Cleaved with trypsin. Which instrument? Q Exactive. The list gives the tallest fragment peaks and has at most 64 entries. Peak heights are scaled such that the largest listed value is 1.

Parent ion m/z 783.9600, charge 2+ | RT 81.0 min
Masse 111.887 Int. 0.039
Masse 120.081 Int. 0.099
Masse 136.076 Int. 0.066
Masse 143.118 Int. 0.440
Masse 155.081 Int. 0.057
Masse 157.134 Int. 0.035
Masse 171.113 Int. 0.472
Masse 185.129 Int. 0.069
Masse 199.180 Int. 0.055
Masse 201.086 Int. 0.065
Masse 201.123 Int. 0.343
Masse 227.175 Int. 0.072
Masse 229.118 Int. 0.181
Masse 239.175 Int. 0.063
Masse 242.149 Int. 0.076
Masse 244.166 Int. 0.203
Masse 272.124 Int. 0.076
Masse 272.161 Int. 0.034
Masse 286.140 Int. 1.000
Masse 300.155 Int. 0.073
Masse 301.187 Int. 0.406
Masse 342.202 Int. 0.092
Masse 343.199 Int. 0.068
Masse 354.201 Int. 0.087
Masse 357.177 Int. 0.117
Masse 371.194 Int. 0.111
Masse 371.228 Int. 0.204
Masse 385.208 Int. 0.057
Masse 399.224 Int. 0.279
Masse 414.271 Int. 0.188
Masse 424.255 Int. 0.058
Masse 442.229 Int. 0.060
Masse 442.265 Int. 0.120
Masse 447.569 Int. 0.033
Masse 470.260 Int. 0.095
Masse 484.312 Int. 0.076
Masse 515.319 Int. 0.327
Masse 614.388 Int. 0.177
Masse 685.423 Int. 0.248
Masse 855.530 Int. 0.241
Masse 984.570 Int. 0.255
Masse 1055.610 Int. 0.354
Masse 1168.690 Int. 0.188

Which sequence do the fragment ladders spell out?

For precursor m/z 783.9600 and charge 2+: neutral mass 1565.905 Da.

y series (read from the C-terminus; start 19.018, water plus a proton):
y2 244.166: +225.148 = perhaps K + P (order unknown)
y3 301.187: +57.021 = G
y4 414.271: +113.084 = L/I
y5 515.319: +101.048 = T
y6 614.388: +99.069 = V
y7 685.423: +71.035 = A
y9 855.530: +170.107 = perhaps A + V, or G + L/I (order unknown)
y10 984.570: +129.040 = E
y11 1055.610: +71.040 = A
y12 1168.690: +113.080 = L/I
Interval from the last y ion to the full peptide (MH+): 398.22 = an unresolved gap

We read the b series from the N-terminus, starting from a proton (1.007):
b2 171.113: +170.106 = perhaps A + V, or G + L/I (order unknown)
b3 286.140: +115.027 = D
b4 399.224: +113.084 = L/I

That gives [gap 170.106]DLLAE[gap 170.107]AVTLG[gap 225.148]; these steps do not settle the rest. L is written for L/I.

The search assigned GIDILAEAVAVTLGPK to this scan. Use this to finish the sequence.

Gap 170.106 -> GI (170.106)
Gap 170.107 -> AV (170.106)
Gap 225.148 -> PK (225.148)
The whole peptide comes to 1565.903 Da, against 1565.905 measured.

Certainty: 99%
Marked peaks:
mz,ion
143.118,a2
155.081,internal-GP
157.134,internal-LA-28
171.113,b2
185.129,internal-LA
199.180,internal-IL-28
201.086,internal-AE
201.123,internal-VT
227.175,internal-IL
229.118,internal-ID
242.149,internal-AVA
244.166,y2
272.124,internal-AEA
272.161,internal-AVT
286.140,b3
300.155,internal-EAV
301.187,y3
342.202,internal-IDI
371.194,internal-AEAV
371.228,a4
385.208,internal-LAEA
399.224,b4
414.271,y4
515.319,y5
614.388,y6
685.423,y7
855.530,y9
984.570,y10
1055.610,y11
1168.690,y12